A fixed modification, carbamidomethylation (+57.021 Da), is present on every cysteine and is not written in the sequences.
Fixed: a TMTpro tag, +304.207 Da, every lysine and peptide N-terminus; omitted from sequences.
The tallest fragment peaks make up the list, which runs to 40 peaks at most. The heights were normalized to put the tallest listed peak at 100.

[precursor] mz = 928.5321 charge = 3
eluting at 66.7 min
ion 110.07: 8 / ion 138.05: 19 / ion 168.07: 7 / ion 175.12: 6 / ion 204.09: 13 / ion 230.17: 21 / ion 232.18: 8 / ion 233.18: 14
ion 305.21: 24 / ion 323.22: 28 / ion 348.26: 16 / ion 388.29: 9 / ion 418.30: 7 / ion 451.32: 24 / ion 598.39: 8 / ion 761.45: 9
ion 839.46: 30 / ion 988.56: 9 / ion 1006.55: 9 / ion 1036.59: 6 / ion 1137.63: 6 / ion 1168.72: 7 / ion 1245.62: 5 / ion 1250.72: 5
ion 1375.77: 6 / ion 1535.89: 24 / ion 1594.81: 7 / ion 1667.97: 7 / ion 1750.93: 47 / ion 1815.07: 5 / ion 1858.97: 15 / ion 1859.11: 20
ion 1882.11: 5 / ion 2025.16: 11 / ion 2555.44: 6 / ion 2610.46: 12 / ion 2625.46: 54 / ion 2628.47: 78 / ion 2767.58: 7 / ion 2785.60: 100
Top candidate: SSSLGKPSVTNITMYTGK
Conf.: 60%
Neutral mass: 2782.574 Da
Peak annotations:
ion 110.07: 8 = n/a / ion 138.05: 19 = n/a / ion 168.07: 7 = n/a / ion 175.12: 6 = n/a / ion 204.09: 13 = n/a / ion 230.17: 21 = n/a / ion 232.18: 8 = n/a / ion 233.18: 14 = n/a
ion 305.21: 24 = tag ion / ion 323.22: 28 = n/a / ion 348.26: 16 = n/a / ion 388.29: 9 = n/a / ion 418.30: 7 = n/a / ion 451.32: 24 = y1 / ion 598.39: 8 = n/a / ion 761.45: 9 = n/a
ion 839.46: 30 = n/a / ion 988.56: 9 = n/a / ion 1006.55: 9 = b14++ / ion 1036.59: 6 = n/a / ion 1137.63: 6 = n/a / ion 1168.72: 7 = b6 / ion 1245.62: 5 = n/a / ion 1250.72: 5 = n/a
ion 1375.77: 6 = n/a / ion 1535.89: 24 = b10-NH3 / ion 1594.81: 7 = n/a / ion 1667.97: 7 = n/a / ion 1750.93: 47 = n/a / ion 1815.07: 5 = n/a / ion 1858.97: 15 = n/a / ion 1859.11: 20 = n/a
ion 1882.11: 5 = n/a / ion 2025.16: 11 = n/a / ion 2555.44: 6 = n/a / ion 2610.46: 12 = n/a / ion 2625.46: 54 = n/a / ion 2628.47: 78 = n/a / ion 2767.58: 7 = n/a / ion 2785.60: 100 = n/a

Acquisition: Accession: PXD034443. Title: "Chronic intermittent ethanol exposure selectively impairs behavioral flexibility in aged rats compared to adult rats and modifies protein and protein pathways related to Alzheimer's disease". Species of origin: Rattus norvegicus. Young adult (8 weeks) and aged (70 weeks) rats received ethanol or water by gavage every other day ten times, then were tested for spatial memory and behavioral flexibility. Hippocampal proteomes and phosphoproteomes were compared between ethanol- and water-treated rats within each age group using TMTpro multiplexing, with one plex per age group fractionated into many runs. Proteolysis was carried out with trypsin. Mass spectrometer: Q Exactive HF.